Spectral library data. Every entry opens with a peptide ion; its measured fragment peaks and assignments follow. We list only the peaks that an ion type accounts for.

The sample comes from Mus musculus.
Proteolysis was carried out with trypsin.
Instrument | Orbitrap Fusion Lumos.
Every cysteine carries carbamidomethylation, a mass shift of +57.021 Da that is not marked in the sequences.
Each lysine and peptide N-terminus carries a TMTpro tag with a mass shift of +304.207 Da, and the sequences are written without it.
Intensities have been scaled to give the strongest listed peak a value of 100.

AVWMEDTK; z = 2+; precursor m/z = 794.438
> 305.2141[100] <intact tag>
> 348.2561[23] <a1>
> 376.2512[87] <b1>
> 451.3196[86] <y1>
> 475.3192[82] <b2>
> 552.3671[38] <y2>
> 661.3986[30] <b3>
> 792.4382[14] <b4>
> 796.4358[16] <y4>
> 927.4805[13] <y5>
> 1036.5061[16] <b6>
> 1113.5548[17] <y6>
Confidence: almost certain, 99%

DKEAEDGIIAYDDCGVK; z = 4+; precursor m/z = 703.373
> 136.0754[17] <immonium Y>
> 305.2141[13] <intact tag>
> 451.3193[77] <y1>
> 550.3875[10] <y2>
> 607.4089[19] <y3>
> 767.4391[6] <y4>
> 882.4651[5] <y5>
> 981.5850[8] <b3>
> 1052.6215[9] <b4>
> 1296.6909[30] <b6>
> 1353.7122[100] <b7>
> 1438.8007[36] <a8>
> 1466.7957[87] <b8>
Confidence: almost certain, 99%

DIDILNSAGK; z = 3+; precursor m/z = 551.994
> 174.0872[2] <int NS-CO>
> 184.0715[3] <int NS-H2O>
> 202.0821[4] <int NS>
> 228.1341[3] <int LN>
> 305.2144[5] <intact tag>
> 420.2413[10] <b1>
> 451.3199[14] <y1>
> 508.3414[51] <y2>
> 533.3253[7] <b2>
> 579.3784[18] <y3>
> 648.3524[100] <b3>
> 666.4105[10] <y4>
> 733.4413[8] <a4>
> 761.4362[64] <b4>
> 763.4277[4] <y5-NH3>
> 780.4532[7] <y5>
> 874.5200[14] <b5>
> 988.5614[2] <b6>
Confidence: almost certain, 99%

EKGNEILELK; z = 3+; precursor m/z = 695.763
> 305.2139[42] <intact tag>
> 406.2612[9] <a1>
> 434.2560[14] <b1>
> 451.3190[100] <y1>
> 519.3140[8] <b4++>
> 564.4028[25] <y2>
> 693.4445[21] <y3>
> 806.5280[24] <y4>
> 1138.6677[23] <a5>
> 1166.6630[65] <b5>
Confidence: almost certain, 99%